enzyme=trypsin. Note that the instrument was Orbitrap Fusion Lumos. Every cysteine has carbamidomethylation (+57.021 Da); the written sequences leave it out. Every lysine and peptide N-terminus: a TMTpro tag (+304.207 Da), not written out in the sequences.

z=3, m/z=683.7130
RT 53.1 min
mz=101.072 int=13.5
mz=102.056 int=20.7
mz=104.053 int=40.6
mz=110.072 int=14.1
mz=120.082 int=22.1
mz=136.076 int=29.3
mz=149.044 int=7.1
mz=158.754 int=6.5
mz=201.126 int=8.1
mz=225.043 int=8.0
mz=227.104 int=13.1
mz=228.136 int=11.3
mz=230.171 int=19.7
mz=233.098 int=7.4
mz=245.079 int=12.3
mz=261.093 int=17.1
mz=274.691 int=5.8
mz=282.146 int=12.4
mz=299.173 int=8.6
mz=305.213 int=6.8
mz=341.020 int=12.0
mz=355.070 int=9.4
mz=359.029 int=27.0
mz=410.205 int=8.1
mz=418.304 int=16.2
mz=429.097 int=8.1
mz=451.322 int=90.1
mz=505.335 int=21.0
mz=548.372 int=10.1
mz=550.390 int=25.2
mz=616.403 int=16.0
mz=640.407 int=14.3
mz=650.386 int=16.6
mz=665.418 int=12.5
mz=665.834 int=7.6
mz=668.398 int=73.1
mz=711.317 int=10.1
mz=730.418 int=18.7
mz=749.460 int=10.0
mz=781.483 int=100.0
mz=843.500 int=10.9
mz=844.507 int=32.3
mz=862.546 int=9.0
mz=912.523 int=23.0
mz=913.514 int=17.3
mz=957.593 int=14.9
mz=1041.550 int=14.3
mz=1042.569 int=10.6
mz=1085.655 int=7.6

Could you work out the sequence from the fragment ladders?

With m/z 683.7130 and charge 3+, the precursor has a neutral mass of 2048.117 Da.

y series | from C-terminus | start H2O + H+ (19.018):
y1 451.322: +432.304 = K(+304.21)
y2 550.390: +99.068 = V
y3 665.418: +115.028 = D
Intact peptide (MH+) less the final y ion: 1383.71 = a stretch that the mass alone does not identify

Series: b; read from: N-terminus; start: a proton (1.007):
b1 418.304: +417.297 = L/I with the terminal +304.21
b2 505.335: +87.031 = S
b3 668.398: +163.063 = Y
b4 781.483: +113.085 = L/I
b5 912.523: +131.040 = M

From b 912.523, y 665.418 and the neutral mass: 472.19 = a stretch that the mass alone does not identify

Combined: LSYLM[472.19]DVK. These steps give only the mass of each gap. Leu and Ile weigh the same, so both are written L.

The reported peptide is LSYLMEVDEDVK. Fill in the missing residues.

472.19: EVDE, 472.181 by calculation
Calculated mass 2048.100 Da; observed 2048.117 Da.

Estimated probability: 0.99
Peak annotations: 102.056 [immonium E], 104.053 [immonium M], 136.076 [immonium Y], 233.098 [int ME-CO], 245.079 [int DE], 261.093 [int ME], 305.213 [tag ion], 418.304 [b1], 451.322 [y1], 505.335 [b2], 550.390 [y2], 640.407 [a3], 650.386 [b3-H2O], 665.418 [y3], 668.398 [b3], 781.483 [b4], 912.523 [b5]